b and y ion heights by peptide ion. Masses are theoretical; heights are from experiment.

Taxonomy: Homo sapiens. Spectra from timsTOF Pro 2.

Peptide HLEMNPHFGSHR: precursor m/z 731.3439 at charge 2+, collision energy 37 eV
251.15;851 b2
312.18;999 y2
380.19;574 b3
399.21;218 y3
456.23;475 y4
603.30;742 y5
625.28;495 b5
722.33;228 b6
740.36;445 y6
837.41;396 y7
859.39;366 b7
951.45;930 y8
1006.46;109 b8
1082.49;772 y9
1150.51;257 b10
1211.54;267 y10
1324.62;267 y11

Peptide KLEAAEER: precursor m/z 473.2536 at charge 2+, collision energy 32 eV
304.16;296 y2
433.20;234 y3
442.27;92 b4
504.24;507 y4
575.28;703 y5
704.32;926 y6
817.41;999 y7

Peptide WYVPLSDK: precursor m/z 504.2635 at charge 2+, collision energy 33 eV
349.17;387 y3
350.15;191 b2
462.26;300 y4
546.27;283 b4
559.31;999 y5
658.38;595 y6
821.44;225 y7

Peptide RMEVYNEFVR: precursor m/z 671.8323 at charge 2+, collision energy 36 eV
417.19;99 b3
516.26;999 b4
679.32;823 b5
793.37;659 b6
922.41;99 b7
1069.48;296 b8
1168.55;450 b9
1186.56;417 y9

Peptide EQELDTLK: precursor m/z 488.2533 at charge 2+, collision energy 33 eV
260.20;369 y2
361.24;999 y3
476.27;463 y4
589.36;523 y5
716.31;261 b6
718.40;912 y6
829.39;329 b7
846.46;436 y7

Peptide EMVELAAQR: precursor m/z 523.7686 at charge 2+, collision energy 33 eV
374.21;646 y3
445.25;715 y4
558.34;872 y5
602.29;108 b5
673.32;598 b6
687.38;460 y6
786.45;989 y7
917.49;999 y8

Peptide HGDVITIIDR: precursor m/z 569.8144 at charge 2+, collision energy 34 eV
195.09;404 b2
290.15;239 y2
310.11;434 b3
403.23;660 y3
409.18;182 b4
516.31;348 y4
522.27;360 b5
617.36;330 y5
730.45;378 y6
736.40;217 b7
829.51;543 y7
849.48;187 b8
944.54;408 y8
964.51;156 b9
1001.56;999 y9

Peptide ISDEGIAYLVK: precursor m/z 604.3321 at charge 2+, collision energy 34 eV
246.18;454 y2
359.27;427 y3
445.19;140 b4
502.21;135 b5
522.33;227 y4
593.37;286 y5
686.34;146 b7
706.45;146 y6
763.47;513 y7
849.40;346 b8
892.51;621 y8
962.48;124 b9
1007.54;227 y9
1094.57;999 y10

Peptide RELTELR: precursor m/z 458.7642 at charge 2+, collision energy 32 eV
288.20;212 y2
399.24;358 b3
417.25;364 y3
500.28;206 b4
518.29;999 y4
631.38;380 y5
742.41;98 b6
760.42;879 y6

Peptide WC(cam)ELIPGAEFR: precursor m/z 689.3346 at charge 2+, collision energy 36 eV
347.12;976 b2
476.16;604 b3
579.29;465 y5
676.34;999 y6
702.33;581 b5
789.43;790 y7
799.38;627 b6
902.51;534 y8
1031.55;639 y9
1191.58;627 y10

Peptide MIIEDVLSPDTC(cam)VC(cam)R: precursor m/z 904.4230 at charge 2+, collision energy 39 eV
487.26;921 b4
602.29;780 b5
701.35;812 b6
814.44;578 b7
901.47;640 b8
907.38;827 y7
994.41;562 y8
1107.49;999 y9
1113.55;531 b10
1321.59;312 y11
1563.71;500 y13

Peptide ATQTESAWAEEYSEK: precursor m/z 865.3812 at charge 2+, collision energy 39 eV
301.15;75 b3
363.19;999 y3
526.25;291 y4
618.27;575 b6
655.29;533 y5
689.31;699 b7
784.34;524 y6
855.37;291 y7
875.39;566 b8
1041.45;375 y8
1075.47;158 b10
1112.49;166 y9
1199.52;341 y10
1204.51;416 b11
1328.56;92 y11
1429.61;383 y12

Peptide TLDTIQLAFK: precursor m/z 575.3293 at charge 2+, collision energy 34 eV
215.14;940 b2
330.17;151 b3
365.22;348 y3
478.30;217 y4
544.30;638 b5
606.36;795 y5
672.36;263 b6
719.45;999 y6
820.49;361 y7
935.52;158 y8
1048.60;210 y9